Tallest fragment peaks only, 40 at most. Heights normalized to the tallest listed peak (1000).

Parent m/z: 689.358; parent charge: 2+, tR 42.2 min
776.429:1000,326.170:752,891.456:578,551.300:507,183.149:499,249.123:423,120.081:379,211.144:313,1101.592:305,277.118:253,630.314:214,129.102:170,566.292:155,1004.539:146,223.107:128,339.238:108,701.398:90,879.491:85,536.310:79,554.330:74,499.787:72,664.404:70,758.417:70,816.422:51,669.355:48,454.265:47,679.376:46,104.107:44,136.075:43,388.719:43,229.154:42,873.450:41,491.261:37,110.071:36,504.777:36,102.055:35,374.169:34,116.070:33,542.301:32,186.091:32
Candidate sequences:
* FEPLDPLKGGTFG	confident, 99%
Calculated monoisotopic mass: 1376.6976 Da | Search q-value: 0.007
Matched peaks:
776.429:1000 y8,326.170:752 int. PLD,891.456:578 y9,551.300:507 y11(2+),183.149:499 int. PL-28,249.123:423 a2,120.081:379 imm(F),211.144:313 int. PL,1101.592:305 y11,277.118:253 b2,630.314:214 ?,129.102:170 ?,566.292:155 y6,1004.539:146 y10,223.107:128 y2,339.238:108 int. PLK,701.398:90 ?,879.491:85 ?,536.310:79 int. PLDPL,554.330:74 int. PLKGGT,499.787:72 ?,664.404:70 int. PLDPLK,758.417:70 y8-18,816.422:51 ?,669.355:48 ?,454.265:47 int. DPLK,679.376:46 y7,104.107:44 ?,136.075:43 ?,388.719:43 y8(2+),229.154:42 ?,873.450:41 y9-18,491.261:37 ?,110.071:36 ?,504.777:36 ?,102.055:35 imm(E),374.169:34 b3,116.070:33 ?,542.301:32 ?,186.091:32 ?

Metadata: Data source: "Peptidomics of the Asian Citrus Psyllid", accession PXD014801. The sample analysed here came from Diaphorina citri. Peptides extracted with phenol, chloroform/methanol or TCA/acetone methods, separated by centrifugal ultrafiltration, desalted, and analysed by high-resolution LC-MS/MS on an Orbitrap Fusion Lumos. The experiment did not involve protease digestion of the sample. Acquisition was done on Orbitrap Fusion Lumos.